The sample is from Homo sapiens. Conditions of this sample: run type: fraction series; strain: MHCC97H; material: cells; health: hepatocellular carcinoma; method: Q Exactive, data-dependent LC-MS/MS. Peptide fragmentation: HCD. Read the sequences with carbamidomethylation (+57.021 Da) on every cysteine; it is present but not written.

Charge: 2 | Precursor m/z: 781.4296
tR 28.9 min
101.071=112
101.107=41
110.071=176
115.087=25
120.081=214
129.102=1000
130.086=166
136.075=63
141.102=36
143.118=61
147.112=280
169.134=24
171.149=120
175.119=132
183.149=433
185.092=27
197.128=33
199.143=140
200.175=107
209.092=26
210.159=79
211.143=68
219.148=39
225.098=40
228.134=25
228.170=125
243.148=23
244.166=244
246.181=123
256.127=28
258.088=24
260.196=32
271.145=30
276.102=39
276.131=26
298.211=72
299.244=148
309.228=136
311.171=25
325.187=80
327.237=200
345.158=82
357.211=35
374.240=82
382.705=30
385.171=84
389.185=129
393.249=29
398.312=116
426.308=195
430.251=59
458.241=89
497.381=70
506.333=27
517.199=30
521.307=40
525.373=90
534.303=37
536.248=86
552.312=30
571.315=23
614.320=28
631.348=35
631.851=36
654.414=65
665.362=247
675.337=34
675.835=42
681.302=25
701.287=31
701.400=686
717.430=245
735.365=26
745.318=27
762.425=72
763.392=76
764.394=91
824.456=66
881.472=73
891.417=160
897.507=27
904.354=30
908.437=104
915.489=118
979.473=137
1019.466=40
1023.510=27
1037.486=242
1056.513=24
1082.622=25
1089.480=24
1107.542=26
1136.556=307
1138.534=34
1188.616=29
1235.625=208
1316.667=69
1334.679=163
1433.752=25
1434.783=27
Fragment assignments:
147.112	y1
246.181	y2
374.240	y3
521.307	y4
665.362	y6
908.437	y8
1037.486	y9
1136.556	y10
1235.625	y11
1334.679	y12
1433.752	y13
228.170	b2
327.237	b3
426.308	b4
525.373	b5
654.414	b6
897.507	b8
1188.616	b11
1316.667	b12
129.102	y1-H2O
130.086	y1-NH3
357.211	y3-NH3
891.417	y8-NH3
1019.466	y9-H2O
210.159	b2-H2O
211.143	b2-NH3
309.228	b3-H2O
101.107	a1
200.175	a2
299.244	a3
398.312	a4
497.381	a5
298.211	internal-VVV
101.071	Imm-Q
120.081	Imm-F
Possible peptides:
* KVVVVEQN(deam)GSFQVK	near certain
Mods: deamidation on N8 | Theoretical neutral mass: 1560.8512 Da | Backbone bonds with an ion: 11 of 13 | Source protein: Zinc finger protein 740 (ZNF740, Q8NDX6) | Organism: Homo sapiens | Precursor neutral mass: 1560.845 Da